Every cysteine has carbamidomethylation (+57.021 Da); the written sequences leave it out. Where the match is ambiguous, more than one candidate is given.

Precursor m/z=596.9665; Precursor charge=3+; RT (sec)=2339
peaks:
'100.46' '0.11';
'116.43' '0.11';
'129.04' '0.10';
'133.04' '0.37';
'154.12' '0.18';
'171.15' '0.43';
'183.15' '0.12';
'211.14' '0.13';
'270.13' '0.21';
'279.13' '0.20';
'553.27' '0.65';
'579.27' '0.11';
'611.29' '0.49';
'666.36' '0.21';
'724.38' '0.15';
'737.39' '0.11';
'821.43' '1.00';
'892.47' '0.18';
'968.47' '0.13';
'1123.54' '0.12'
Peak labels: y(4) at 611.29, y(5) at 724.38, y(6) at 821.43, y(7) at 892.47, y(9) at 1123.54, b(6) at 553.27, b(7) at 666.36, b(8) at 737.39, b(10) at 968.47, PL-CO internal at 183.15, PL internal at 211.14, immonium C(cam) at 133.04
Leading candidate: AHGSSILACAPLYSWR
Reliability: 90%
Modified residues: only the fixed ones | Formula: C80H121N23O22S | Error: -0.0 ppm | Share of listed intensity explained: 72% | From protein: Integrin alpha-5 (Itga5, P11688) | Protein's organism: Mus musculus | Precursor neutral mass: 1787.878 Da | Residues the ladder does not order: A1-I6, Y13-R16

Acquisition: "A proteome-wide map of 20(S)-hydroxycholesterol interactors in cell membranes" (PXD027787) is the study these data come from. Organism of origin: Mus musculus. A biotinylated, photoreactive chemoproteomics probe mimicking the osteogenic oxysterol 20(S)-hydroxycholesterol was used to map its protein interactors in membranes of living mouse fibroblasts. Probe pulldowns with competition by 20(S)-hydroxycholesterol and related sterols were quantified by TMT multiplexing or label-free analysis. Biotinylated probe pulldowns from NIH3T3 cell lysates; on-bead reduction, alkylation and trypsin digestion; C18 stage-tip desalting; TMT6/TMT10 labelling or label-free; Orbitrap Eclipse with real-time search and Q Exactive HF. Proteins were digested with trypsin. The spectra were recorded with HCD fragmentation.